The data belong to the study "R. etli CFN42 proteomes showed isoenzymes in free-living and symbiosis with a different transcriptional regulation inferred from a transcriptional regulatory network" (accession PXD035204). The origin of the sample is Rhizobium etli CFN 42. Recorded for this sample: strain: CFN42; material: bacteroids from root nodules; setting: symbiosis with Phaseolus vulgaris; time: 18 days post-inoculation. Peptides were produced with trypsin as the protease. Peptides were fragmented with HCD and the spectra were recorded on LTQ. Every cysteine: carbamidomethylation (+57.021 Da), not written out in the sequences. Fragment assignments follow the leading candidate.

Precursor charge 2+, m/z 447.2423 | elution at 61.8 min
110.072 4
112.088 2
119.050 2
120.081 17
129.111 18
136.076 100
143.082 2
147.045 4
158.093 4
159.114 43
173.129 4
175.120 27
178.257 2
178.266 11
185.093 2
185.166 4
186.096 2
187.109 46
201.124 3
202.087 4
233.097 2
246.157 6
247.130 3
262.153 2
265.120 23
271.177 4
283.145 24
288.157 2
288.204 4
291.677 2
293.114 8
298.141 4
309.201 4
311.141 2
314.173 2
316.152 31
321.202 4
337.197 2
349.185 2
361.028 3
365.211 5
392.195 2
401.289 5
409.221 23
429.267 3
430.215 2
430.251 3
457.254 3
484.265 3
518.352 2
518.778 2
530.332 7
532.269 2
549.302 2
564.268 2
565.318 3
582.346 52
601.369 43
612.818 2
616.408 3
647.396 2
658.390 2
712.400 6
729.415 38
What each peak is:
- 175.120: y1
- 288.204: y2
- 401.289: y3
- 530.332: y4
- 601.369: y5
- 293.114: b2
- 158.093: y1-NH3
- 271.177: y2-NH3
- 712.400: y6-H2O
- 265.120: a2
- 314.173: AEI internal
- 112.088: Imm-R-NH3
- 136.076: Imm-Y
Candidate sequences: {"YEAEIIR": "very high"}
Modifications: none
Chemical formula: C40H64N10O13
Calculated monoisotopic mass: 892.4654 Da
Cleavages seen: 5 of 6
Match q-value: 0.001
Neutral mass: 892.470 Da
Order not fixed by the main ion series: Y1-E2